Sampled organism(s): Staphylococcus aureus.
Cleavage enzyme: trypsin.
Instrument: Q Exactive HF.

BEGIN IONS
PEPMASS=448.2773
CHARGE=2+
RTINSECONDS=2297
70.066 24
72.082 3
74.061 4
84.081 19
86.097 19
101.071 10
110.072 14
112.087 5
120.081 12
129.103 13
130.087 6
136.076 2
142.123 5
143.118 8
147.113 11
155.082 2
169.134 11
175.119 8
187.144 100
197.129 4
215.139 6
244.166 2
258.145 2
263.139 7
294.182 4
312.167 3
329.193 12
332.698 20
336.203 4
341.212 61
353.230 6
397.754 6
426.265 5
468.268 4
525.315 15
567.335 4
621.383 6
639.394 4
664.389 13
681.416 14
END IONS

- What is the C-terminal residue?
  It is arginine (R).

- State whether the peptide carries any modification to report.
  No, there is none to report.

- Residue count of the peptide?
  Residue count: 8.

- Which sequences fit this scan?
  TIPVRPGR, probability 0.99

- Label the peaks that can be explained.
  y1 +R (175.119) | y3 +PG (329.193) | y6 +PVR (681.416) | y6++ (341.212) | y7++ +I (397.754) | b2 +TI (215.139) | y3-NH3 (312.167) | y4-NH3 (468.268) | y5-NH3 (567.335) | y6-NH3 (664.389) | y6-NH3++ (332.698) | b2-H2O (197.129) | b3-H2O (294.182) | a1 (74.061) | a2 (187.144) | int(PG) (155.082) | int(PVR) (353.230) | imm P (70.066) | imm V (72.082) | imm L/I (86.097) | imm R-NH3 (112.087)

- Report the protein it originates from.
  HPr kinase/phosphorylase (hprK, P60700), residues 260 to 267.

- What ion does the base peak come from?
  For m/z 187.144, the assignment is a2: the first 2 residues (TI), charge 1+, minus CO.